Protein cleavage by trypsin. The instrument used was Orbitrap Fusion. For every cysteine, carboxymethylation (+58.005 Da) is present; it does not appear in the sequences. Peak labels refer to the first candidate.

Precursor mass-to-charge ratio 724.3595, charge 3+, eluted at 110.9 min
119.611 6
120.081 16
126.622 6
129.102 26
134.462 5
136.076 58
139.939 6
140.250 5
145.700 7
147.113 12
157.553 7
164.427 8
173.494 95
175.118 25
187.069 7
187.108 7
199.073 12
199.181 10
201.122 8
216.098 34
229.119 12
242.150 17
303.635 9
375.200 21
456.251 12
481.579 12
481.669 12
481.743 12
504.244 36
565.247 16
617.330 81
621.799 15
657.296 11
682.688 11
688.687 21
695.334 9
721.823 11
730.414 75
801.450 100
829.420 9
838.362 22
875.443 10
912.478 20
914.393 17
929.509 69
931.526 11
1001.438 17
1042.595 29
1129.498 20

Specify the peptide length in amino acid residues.
Peptide length = 18 residues.

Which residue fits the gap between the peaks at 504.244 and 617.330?
Here the gap is 113.086, a match for leucine or isoleucine (L/I) with its residue mass of 113.084.

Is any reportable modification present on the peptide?
No, there is none to report.

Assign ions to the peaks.
175.118 [y1 +R]; 375.200 [y3 +AE]; 504.244 [y4 +E]; 617.330 [y5 +L]; 730.414 [y6 +I]; 801.450 [y7 +A]; 929.509 [y8 +Q]; 1042.595 [y9 +L]; 216.098 [b2 +SQ]; 838.362 [b7]; 565.247 [b9++ +YQ]; 912.478 [y8-NH3]; 456.251 [y8-H2O++]; 199.073 [b2-NH3]; 242.150 [internal QL]; 136.076 [imm Y]

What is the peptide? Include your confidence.
SQTDKDYYQLQAILEAER (secure)